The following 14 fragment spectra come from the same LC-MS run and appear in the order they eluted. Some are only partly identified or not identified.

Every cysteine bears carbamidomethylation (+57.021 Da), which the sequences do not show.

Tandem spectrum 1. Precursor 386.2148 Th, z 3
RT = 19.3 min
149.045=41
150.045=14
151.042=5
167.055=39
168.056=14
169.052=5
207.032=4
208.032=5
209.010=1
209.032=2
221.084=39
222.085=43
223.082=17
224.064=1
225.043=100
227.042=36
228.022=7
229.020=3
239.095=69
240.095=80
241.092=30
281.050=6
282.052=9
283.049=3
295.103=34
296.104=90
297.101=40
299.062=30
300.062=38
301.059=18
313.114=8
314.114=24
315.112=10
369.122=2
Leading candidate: unassigned
Observed mass: 1155.623 Da

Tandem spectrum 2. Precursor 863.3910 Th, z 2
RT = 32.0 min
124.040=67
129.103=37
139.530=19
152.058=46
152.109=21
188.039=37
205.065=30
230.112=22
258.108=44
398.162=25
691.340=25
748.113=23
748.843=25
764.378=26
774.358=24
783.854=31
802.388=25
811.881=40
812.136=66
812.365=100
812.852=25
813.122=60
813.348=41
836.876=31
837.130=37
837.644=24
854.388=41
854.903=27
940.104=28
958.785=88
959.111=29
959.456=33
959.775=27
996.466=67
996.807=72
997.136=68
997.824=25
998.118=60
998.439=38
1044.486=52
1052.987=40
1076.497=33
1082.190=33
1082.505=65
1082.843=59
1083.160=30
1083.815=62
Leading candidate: KYSFAMDDM[Oxidation]MPFVK - less likely, 30%; alternatively KYSFAMDDMM[Oxidation]PFVK - less likely, 25%; alternatively KYSFAM[Oxidation]DDMMPFVK - less likely, 5%; alternatively other - about even, 40%
Observed mass: 1724.767 Da
Identified fragments, taking the likeliest candidate: 129.103 is y1-H2O, 854.388 is parent-H2O++, 998.439 is y8

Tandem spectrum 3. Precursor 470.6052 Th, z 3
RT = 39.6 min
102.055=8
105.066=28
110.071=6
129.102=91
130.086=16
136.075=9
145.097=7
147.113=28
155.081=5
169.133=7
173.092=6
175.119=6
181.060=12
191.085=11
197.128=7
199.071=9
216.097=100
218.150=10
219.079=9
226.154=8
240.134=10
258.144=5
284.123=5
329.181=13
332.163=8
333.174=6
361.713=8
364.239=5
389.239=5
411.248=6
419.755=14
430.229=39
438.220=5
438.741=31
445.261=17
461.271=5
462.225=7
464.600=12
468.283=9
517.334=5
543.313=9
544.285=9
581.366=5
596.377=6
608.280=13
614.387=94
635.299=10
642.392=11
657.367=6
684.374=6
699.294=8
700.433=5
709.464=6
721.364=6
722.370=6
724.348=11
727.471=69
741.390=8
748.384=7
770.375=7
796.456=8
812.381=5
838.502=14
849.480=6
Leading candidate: not identified
Observed mass: 1408.794 Da

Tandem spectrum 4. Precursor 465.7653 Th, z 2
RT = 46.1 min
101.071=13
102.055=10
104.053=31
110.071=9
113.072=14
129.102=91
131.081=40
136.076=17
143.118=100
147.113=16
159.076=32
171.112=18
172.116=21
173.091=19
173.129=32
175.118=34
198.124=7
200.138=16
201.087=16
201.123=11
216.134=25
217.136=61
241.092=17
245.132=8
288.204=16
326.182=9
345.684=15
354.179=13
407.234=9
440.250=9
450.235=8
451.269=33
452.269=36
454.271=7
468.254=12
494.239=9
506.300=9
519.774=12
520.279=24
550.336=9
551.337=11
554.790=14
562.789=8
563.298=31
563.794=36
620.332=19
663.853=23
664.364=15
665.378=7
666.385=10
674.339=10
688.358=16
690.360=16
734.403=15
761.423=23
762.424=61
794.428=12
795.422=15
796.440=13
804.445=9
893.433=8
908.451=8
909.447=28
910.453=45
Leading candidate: unassigned
Observed mass: 929.516 Da

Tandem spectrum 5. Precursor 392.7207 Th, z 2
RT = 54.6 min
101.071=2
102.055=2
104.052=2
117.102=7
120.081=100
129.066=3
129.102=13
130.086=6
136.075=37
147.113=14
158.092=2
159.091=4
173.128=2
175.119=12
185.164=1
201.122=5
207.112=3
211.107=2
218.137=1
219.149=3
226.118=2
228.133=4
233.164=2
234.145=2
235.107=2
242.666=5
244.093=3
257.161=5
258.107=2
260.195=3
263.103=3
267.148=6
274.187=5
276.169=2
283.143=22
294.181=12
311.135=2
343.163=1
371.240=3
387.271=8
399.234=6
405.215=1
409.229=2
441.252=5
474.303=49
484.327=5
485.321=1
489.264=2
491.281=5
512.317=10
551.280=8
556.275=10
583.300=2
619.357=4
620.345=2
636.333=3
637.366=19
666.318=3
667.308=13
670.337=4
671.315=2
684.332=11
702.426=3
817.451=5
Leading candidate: unknown
Observed mass: 783.427 Da

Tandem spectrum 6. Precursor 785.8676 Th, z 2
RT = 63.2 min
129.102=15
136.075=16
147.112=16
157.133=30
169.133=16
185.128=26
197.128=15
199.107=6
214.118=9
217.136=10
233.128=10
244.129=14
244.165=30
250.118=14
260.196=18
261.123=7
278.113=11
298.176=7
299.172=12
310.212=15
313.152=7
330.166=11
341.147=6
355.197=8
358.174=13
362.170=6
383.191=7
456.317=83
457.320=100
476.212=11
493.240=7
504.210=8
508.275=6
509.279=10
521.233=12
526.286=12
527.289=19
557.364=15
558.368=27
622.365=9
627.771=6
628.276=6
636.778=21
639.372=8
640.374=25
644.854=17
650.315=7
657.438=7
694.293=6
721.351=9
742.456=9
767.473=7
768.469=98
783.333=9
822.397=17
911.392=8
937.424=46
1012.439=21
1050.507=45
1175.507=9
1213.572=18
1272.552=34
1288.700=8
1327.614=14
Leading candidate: SGVNYLDTANYEPK - highly likely, 90%
Molecular formula: C69H103N17O25
Error: -6.7 ppm
Share of listed intensity explained: 28%
Observed mass: 1569.721 Da
Order not shown by the fragments: S1-V3, N10-E12
Identified fragments: 129.102 is y1-H2O, 136.075 is imm Y, 147.112 is y1, 244.129 is b3, 244.165 is y2, 330.166 is internal LDT, 341.147 is b4-NH3, 355.197 is y3-H2O, 358.174 is b4, 493.240 is a5, 504.210 is b5-NH3, 521.233 is b5, 650.315 is y5, 721.351 is y6, 822.397 is y7, 937.424 is y8, 1050.507 is y9, 1213.572 is y10, 1327.614 is y11
Apparently also in the isolation window: ALNPYTQNDEFMK (2+, m/z 785.87): 185.128 is b2, 299.172 is b3, 783.333 is y6, 911.392 is y7, 1012.439 is y8, 1175.507 is y9, 1272.552 is y10

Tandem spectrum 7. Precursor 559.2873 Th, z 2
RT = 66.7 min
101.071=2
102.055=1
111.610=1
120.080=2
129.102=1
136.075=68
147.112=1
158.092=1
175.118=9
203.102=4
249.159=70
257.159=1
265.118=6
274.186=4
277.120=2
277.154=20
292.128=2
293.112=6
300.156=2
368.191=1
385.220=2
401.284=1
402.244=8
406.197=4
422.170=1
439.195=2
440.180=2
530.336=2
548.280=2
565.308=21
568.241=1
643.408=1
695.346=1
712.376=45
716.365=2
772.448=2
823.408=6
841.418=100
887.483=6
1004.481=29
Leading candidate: LYEFYQVR - almost certain, 98%
Molecular formula: C54H76N12O14
Error: -0.3 ppm
Share of listed intensity explained: 94%
Observed mass: 1116.560 Da
Order not shown by the fragments: none
Identified fragments: 101.071 is imm Q, 102.055 is imm E, 120.080 is imm F, 136.075 is imm Y, 158.092 is y1-NH3, 175.118 is y1, 249.159 is a2, 257.159 is y2-NH3, 265.118 is internal YE-CO, 274.186 is y2, 277.120 is internal EF, 277.154 is b2, 292.128 is internal YQ, 293.112 is internal YE, 385.220 is y3-NH3, 402.244 is y3, 406.197 is b3, 422.170 is internal YEF-H2O, 439.195 is internal FYQ, 440.180 is internal YEF, 548.280 is y4-NH3, 565.308 is y4, 568.241 is internal EFYQ, 695.346 is y5-NH3, 712.376 is y5, 823.408 is y6-H2O, 841.418 is y6, 1004.481 is y7

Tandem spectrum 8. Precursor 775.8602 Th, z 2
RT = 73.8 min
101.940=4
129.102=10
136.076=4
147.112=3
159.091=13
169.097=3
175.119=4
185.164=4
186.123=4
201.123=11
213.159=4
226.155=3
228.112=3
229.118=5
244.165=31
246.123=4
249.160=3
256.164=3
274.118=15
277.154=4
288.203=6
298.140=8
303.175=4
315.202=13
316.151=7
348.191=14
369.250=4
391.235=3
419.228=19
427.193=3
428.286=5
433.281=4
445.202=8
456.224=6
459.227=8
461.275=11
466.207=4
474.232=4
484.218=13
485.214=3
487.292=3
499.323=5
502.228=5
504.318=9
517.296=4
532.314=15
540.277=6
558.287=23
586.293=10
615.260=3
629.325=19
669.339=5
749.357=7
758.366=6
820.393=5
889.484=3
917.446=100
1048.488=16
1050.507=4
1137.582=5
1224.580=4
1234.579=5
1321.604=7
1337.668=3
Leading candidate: EVSWMPAYGPEQR with an M+1 precursor - highly likely, 90%
Molecular formula: C69H100N18O21S
Share of listed intensity explained: 46%
Observed mass: 1549.706 Da (M+1 peak)
Order not shown by the fragments: E1-V2, G9-E11
Identified fragments: 136.076 is imm Y, 159.091 is imm W, 169.097 is internal PA, 175.119 is y1, 201.123 is a2, 229.118 is b2, 246.123 is internal SW-CO, 274.118 is internal SW, 298.140 is b3-H2O, 303.175 is y2, 316.151 is b3, 459.227 is y8++, 474.232 is a4, 484.218 is b4-H2O, 502.228 is b4, 586.293 is y5, 615.260 is b5-H2O, 749.357 is y6, 820.393 is y7, 917.446 is y8, 1048.488 is y9, 1321.604 is y11

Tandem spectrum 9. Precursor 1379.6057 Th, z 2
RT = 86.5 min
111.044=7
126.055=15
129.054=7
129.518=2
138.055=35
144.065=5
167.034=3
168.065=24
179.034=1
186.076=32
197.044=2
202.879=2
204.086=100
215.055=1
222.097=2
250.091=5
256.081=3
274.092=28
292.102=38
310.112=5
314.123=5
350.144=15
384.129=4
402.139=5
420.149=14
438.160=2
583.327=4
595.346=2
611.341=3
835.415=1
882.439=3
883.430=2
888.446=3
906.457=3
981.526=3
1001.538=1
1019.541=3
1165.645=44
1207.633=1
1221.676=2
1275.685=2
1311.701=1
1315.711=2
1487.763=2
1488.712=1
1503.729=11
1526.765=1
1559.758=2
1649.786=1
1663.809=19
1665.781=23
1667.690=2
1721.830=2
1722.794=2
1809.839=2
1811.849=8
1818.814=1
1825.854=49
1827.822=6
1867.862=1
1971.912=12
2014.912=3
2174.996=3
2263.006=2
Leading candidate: no confident match
Observed mass: 2757.197 Da

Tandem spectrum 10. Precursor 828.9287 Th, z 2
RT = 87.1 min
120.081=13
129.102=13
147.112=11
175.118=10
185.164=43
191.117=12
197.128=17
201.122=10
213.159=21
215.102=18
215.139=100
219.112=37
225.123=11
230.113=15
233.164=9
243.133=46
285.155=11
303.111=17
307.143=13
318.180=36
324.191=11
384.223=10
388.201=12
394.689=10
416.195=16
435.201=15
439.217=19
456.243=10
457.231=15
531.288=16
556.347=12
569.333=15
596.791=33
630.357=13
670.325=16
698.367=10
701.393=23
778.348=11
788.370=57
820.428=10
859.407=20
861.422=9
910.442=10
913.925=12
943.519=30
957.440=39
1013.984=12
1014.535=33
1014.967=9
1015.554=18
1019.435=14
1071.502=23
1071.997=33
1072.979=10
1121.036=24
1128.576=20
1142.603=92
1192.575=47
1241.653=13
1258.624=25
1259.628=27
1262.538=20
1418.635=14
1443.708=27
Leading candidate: MNGLVPAIIQDADTAK - about even, 60%; alternatively VIGQDEAIEAVADAVR with an M+1 precursor - less likely, 20%; alternatively other - less likely, 20%
Observed mass: 1655.843 Da
Identified fragments, taking the likeliest candidate: 129.102 is y1-H2O, 147.112 is y1, 201.122 is y2-NH3, 303.111 is b3, 388.201 is a4, 416.195 is b4, 861.422 is y8, 1142.603 is y11
Apparently also in the isolation window: EIVDISGLTHGVGWCAPQQGACK (3+, m/z 828.40): 243.133 is b2, 307.143 is y2, 435.201 is y4, 457.231 is b4, 788.370 is y7, 859.407 is y8, 1019.435 is y9, 1262.538 is y11, 1418.635 is y13

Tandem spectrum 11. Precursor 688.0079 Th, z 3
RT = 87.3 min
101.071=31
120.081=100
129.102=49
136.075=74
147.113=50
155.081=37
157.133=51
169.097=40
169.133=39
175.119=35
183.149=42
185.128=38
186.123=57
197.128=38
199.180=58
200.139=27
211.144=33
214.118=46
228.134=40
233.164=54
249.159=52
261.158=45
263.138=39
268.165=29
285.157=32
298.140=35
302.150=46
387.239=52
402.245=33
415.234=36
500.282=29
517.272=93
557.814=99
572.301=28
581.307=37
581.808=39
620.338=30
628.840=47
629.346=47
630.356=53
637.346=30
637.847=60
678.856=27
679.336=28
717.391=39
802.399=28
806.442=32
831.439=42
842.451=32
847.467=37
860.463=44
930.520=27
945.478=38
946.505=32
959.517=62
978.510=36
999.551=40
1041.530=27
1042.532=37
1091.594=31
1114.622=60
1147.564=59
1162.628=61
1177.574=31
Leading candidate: not identified
Observed mass: 2061.002 Da

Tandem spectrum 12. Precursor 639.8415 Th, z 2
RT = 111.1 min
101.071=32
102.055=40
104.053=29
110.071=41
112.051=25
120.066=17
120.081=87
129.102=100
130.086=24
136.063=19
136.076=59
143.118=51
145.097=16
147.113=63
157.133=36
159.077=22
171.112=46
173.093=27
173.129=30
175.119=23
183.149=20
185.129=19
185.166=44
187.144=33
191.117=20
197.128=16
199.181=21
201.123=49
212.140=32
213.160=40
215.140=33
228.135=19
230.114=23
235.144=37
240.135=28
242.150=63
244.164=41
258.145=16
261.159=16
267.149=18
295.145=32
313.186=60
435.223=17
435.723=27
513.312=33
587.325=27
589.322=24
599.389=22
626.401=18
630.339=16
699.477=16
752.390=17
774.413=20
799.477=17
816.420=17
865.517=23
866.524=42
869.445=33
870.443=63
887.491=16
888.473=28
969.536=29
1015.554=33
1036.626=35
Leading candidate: unassigned
Observed mass: 1277.668 Da

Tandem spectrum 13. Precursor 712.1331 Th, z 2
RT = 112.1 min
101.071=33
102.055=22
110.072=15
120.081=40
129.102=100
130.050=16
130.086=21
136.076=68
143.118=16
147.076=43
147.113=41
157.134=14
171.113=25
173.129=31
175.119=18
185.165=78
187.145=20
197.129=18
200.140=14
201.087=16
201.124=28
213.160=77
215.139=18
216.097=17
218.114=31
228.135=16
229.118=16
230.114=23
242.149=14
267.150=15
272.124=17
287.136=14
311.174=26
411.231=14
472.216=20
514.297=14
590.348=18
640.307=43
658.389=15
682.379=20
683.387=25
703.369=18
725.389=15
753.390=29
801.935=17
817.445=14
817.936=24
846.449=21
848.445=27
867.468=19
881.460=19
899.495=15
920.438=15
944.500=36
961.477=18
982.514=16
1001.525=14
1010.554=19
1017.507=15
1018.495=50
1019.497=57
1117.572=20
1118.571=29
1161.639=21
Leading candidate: no reliable match
Observed mass: 1422.252 Da

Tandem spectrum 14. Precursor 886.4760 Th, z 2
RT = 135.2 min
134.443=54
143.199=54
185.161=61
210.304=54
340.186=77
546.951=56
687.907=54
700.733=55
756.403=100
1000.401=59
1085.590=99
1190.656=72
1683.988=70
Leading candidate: no peptide assigned
Observed mass: 1770.937 Da

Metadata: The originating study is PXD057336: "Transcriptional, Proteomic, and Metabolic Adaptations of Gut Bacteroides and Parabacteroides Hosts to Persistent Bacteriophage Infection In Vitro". The sample was digested using trypsin. Spectra were acquired by HCD fragmentation; the instrument was Orbitrap Exploris 480.